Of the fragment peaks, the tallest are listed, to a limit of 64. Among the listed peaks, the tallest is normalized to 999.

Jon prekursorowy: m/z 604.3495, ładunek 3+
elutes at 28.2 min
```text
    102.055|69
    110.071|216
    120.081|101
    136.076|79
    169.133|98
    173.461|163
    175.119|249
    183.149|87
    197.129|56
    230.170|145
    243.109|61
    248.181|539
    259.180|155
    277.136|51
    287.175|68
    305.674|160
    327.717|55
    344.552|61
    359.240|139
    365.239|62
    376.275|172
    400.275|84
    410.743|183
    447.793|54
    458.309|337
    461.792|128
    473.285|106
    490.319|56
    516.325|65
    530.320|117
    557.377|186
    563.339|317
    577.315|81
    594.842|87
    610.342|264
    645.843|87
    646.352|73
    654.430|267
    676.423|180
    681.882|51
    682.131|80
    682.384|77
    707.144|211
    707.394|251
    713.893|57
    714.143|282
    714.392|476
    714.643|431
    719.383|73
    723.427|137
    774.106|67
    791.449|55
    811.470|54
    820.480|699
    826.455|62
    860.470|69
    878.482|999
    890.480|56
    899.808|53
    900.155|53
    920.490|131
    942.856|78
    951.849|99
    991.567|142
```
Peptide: [+229.1629]-GLYLSDIPIHNALR
Match confidence: secure
Modified residues: a TMT 6/10/11-plex tag on the N-terminus | Chemical formula: C80[13C]4H136N21[15N]O22 | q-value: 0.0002 | Protein's organism: Homo sapiens
Labelled peaks:
110.071: immonium H
136.076: immonium Y
175.119: y1
230.170: whole tag
305.674: y5++
359.240: y3
400.275: b2
410.743: y7++
473.285: y4
563.339: b3
610.342: y5
676.423: b4
723.427: y6
820.480: y7
860.470: b6-H2O
878.482: b6
991.567: b7

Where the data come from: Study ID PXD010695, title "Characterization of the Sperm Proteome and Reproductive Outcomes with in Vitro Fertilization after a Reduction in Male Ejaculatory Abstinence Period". The sample under study is from Homo sapiens. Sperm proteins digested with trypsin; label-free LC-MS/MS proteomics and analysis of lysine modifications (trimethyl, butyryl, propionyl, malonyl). Protease: trypsin. Note that the data were acquired on Orbitrap Fusion with HCD fragmentation.